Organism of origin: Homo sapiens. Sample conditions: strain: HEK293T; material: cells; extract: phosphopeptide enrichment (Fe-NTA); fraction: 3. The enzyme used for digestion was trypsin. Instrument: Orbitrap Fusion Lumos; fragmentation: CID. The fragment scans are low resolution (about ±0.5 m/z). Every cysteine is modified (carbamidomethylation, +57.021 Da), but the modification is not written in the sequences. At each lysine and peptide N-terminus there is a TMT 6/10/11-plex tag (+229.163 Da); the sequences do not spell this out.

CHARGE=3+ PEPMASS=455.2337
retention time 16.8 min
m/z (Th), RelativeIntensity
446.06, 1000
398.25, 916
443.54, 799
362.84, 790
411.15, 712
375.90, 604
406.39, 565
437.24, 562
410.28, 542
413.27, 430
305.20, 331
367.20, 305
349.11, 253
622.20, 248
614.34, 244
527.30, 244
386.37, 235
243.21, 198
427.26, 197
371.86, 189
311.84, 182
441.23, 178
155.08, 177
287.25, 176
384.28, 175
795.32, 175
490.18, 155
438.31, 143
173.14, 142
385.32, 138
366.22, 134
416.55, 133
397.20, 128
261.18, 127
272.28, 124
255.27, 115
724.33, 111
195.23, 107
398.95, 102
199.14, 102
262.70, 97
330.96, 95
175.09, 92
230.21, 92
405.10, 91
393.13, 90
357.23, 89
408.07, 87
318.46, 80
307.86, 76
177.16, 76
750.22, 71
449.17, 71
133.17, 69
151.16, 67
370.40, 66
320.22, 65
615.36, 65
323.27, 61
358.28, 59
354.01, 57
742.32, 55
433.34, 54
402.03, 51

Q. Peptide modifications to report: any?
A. Yes, report phosphorylation on S1.

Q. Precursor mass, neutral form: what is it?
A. The m/z less the proton mass (1.00728), all multiplied by 3, is 1362.679 Da.

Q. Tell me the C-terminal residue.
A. Residue: arginine (R).

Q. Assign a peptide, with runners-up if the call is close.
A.
  S(+79.97)PQQSAALPR 99%

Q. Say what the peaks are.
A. 175.09 [y_1]; 272.28 [y_2]; 307.86 [y_6²⁺]; 367.20 [y_3-H2O]; 370.40 [b_5-H3PO4²⁺]; 371.86 [y_7²⁺]; 397.20 [b_1]; 410.28 [b_5-H2O²⁺]; 441.23 [b_7-H3PO4²⁺]; 490.18 [b_7²⁺]; 527.30 [y_5]; 614.34 [y_6]; 615.36 [y_6 13C]; 622.20 [b_3]; 742.32 [y_7]; 750.22 [b_4]